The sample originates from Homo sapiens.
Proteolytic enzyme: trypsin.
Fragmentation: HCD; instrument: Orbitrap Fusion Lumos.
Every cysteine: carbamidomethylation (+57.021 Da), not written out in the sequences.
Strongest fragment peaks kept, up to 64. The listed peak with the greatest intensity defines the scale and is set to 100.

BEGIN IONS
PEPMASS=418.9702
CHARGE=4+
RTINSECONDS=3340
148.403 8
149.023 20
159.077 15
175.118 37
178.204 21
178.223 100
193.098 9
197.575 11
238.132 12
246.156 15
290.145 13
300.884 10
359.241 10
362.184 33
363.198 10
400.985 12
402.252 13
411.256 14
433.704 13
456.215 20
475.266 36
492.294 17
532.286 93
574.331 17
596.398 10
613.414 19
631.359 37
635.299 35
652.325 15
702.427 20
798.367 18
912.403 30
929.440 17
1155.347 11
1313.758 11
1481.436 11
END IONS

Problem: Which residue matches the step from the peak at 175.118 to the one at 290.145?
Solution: They sit 115.027 apart, and that matches aspartate (D) (residue mass 115.027).

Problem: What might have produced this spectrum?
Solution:
  QLHLCYNIVK[+114.0429]DR (prob. 0.99)

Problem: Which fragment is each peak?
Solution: 532.286 y3; 175.118 y1; 631.359 y4; 475.266 b4-NH3; 635.299 b5-NH3; 362.184 b3-NH3; 912.403 b7-NH3; 456.215 b7-H2O²⁺; 798.367 b6-NH3; 492.294 b4; 929.440 b7; 652.325 b5; 290.145 y2

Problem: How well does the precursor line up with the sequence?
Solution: +0.1 ppm, based on a calculated m/z of 418.9702.

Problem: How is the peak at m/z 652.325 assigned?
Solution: m/z 652.325 is assigned as b5, that is, the first 5 residues (QLHLC), charge 1+.